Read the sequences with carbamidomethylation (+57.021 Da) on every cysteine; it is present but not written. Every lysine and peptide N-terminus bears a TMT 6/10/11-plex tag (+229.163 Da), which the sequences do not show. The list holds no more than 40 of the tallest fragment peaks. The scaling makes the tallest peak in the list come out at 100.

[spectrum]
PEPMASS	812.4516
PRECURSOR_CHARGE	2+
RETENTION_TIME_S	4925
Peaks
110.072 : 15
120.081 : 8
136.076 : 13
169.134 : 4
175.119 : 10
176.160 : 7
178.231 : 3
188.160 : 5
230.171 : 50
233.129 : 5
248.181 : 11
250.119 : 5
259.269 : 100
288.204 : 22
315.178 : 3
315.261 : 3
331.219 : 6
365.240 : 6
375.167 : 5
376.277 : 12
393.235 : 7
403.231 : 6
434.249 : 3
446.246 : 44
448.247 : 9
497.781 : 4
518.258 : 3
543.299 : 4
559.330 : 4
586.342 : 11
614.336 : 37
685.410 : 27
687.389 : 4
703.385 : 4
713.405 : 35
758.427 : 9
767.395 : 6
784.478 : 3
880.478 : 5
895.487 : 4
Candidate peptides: {"YPYNLLIN(+0.98)DLR": "high"}
Mods: deamidation on N8; Molecular formula: C73[13C]4H119N16[15N]O21; Error: +1.0 ppm; Bond coverage: 7 of 10; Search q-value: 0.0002; Protein match: Surfactin synthase subunit 1 (srfAA, P27206); Protein positions: 328-338; Order not shown by the fragments: P2-N4
Explained peaks: 230.171: tag ion, 288.204: y2, 136.076: Y immonium, 175.119: y1, 393.235: b1, 403.231: y3, 767.395: b4, 365.240: a1, 880.478: b5, 518.258: y4

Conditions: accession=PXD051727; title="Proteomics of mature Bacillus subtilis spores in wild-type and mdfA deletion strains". Sample source (organism): Bacillus subtilis PY79. Conditions of this sample: strain: PY79; material: mature spores; extract: high pH reversed-phase peptide fraction; fraction: 4. Digestion enzyme: trypsin. Spectra were acquired on Orbitrap Fusion.